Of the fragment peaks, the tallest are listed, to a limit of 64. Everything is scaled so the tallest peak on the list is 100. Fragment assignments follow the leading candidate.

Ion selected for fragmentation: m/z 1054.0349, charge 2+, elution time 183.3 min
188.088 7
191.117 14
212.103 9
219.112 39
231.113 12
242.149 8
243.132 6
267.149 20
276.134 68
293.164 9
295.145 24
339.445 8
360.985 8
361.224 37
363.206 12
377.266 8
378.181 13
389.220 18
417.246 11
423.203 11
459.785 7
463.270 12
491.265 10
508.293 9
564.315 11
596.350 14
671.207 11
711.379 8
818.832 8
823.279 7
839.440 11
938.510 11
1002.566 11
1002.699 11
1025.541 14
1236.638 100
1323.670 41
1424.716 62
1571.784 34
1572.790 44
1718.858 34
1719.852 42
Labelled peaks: y3+ = 417.246 | y4+ = 564.315 | y5+ = 711.379 | y6+ = 839.440 | y7+ = 938.510 | y8+ = 1025.541 | y10+ = 1236.638 | y11+ = 1323.670 | y12+ = 1424.716 | y13+ = 1571.784 | y14+ = 1718.858 | b2+ = 219.112 | b3+ = 276.134 | b4+ = 389.220 | a2+ = 191.117 | a4+ = 361.224 | int(PN) = 212.103 | int(AGI) = 242.149 | int(LE) = 243.132 | int(FF-CO) = 267.149 | int(FF) = 295.145 | int(QFF) = 423.203 | y13+ isotope = 1572.790 | y14+ isotope = 1719.852
Sequences that fit:
- FAGIFFTSPNSVQFFLER, probability 99%
Mods: none; Molecular formula: C102H143N23O26; Calculated monoisotopic mass: 2106.0575 Da; Precursor mass error: -1.1 ppm; Bond coverage: 13 of 17; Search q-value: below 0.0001; From protein: Uroporphyrinogen-III synthase (hemD, Q8KCJ3); Location: 49-66; Observed mass: 2106.055 Da

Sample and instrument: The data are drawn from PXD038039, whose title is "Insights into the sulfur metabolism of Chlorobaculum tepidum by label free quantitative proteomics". The analysed material came from Chlorobaculum tepidum TLS. Sample conditions: material: whole cell lysate; time: 40 hours post incubation. Digestion was done with trypsin. Peptides were fragmented with HCD.